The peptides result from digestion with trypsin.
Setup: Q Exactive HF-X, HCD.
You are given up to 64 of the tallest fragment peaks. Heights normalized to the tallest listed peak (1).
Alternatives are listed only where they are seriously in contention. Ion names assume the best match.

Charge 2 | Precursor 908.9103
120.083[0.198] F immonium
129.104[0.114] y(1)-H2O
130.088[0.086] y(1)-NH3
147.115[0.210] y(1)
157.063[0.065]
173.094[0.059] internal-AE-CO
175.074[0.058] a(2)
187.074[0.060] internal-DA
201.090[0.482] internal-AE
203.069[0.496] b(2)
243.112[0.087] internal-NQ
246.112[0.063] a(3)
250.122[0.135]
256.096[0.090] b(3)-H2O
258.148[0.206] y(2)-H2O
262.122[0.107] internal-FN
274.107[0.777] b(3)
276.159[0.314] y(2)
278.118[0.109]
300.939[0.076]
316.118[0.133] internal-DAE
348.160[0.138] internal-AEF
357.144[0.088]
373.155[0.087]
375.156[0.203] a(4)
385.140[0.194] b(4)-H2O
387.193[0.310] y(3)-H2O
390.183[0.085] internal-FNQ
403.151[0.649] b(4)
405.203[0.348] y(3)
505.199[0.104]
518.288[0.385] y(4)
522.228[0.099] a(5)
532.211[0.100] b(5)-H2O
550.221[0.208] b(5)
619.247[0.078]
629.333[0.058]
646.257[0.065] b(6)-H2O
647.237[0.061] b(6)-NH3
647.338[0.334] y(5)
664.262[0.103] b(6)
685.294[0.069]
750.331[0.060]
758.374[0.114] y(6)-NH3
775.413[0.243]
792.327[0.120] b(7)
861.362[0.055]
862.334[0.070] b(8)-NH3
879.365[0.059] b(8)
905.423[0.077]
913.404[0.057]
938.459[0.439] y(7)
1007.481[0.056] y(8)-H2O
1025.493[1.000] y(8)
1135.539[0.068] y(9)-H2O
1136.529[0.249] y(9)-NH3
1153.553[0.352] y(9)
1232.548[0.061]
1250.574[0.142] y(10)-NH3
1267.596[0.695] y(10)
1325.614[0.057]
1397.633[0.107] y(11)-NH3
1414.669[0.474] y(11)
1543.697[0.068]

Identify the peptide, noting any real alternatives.
SDAEFNQSYQELEEK (0.99)